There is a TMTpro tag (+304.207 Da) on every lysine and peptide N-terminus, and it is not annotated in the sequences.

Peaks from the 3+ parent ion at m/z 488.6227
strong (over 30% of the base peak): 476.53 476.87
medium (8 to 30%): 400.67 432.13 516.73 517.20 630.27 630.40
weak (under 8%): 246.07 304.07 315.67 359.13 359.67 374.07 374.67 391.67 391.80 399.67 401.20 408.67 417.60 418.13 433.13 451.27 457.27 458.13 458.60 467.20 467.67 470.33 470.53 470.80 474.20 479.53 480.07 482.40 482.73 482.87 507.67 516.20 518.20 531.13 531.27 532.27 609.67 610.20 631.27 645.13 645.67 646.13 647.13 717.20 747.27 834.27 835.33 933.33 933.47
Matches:
1. VLISTDVWAR	99%
Chemical formula: C61[13C]7H111N15[15N]2O18
Calculated mass: 1462.8469 Da
Precursor error: -0.4 ppm
Observed mass: 1462.846 Da
Annotation:
246.07	y2
374.07	y6²⁺
400.67	b5-H2O²⁺
417.60	y7²⁺
432.13	y3
433.13	y3 iso1
458.13	b6-H2O²⁺
467.20	b6²⁺
516.73	b7²⁺
517.20	b2
518.20	b2 iso1
531.13	y4
609.67	b8²⁺
630.27	b3
646.13	y5
647.13	y5 iso1
747.27	y6
834.27	y7
835.33	y7 iso1

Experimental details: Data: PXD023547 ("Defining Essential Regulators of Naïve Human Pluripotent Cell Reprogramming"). The specimen is from Homo sapiens. enzyme=trypsin. MS/MS on Orbitrap Fusion Lumos, fragmentation by CID. Fragment m/z values are accurate only to about 0.5.